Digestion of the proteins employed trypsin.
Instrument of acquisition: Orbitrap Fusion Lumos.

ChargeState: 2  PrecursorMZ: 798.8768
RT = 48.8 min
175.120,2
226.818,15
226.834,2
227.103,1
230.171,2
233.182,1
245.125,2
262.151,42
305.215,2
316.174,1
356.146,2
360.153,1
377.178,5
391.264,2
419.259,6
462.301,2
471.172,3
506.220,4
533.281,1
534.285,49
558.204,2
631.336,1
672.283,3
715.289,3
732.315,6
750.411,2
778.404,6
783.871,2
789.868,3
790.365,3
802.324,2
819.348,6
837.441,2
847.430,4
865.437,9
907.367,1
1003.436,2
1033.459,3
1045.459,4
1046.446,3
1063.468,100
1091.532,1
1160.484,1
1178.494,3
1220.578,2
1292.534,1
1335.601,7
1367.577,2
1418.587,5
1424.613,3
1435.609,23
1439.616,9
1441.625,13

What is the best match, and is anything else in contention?
[TMTpro]-NDPFSPEEDSR
Probability: 99%
Competing matches: none close

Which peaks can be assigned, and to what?
175.120,y1
227.103,int PE
245.125,y2-NH3
262.151,y2
305.215,tag ion
356.146,int PEE
360.153,y3-NH3
377.178,y3
391.264,a1
419.259,b1
471.172,int PEED
506.220,y4
534.285,b2
558.204,int PEEDS
631.336,b3
715.289,y6-NH3
732.315,y6
750.411,a4
778.404,b4
789.868,prec-H2O 2+
790.365,prec-NH3 2+
802.324,y7-NH3
819.348,y7
837.441,a5
847.430,b5-H2O
865.437,b5
1045.459,y9-H2O
1046.446,y9-NH3
1063.468,y9
1091.532,b7
1160.484,y10-H2O
1178.494,y10
1220.578,b8
1335.601,b9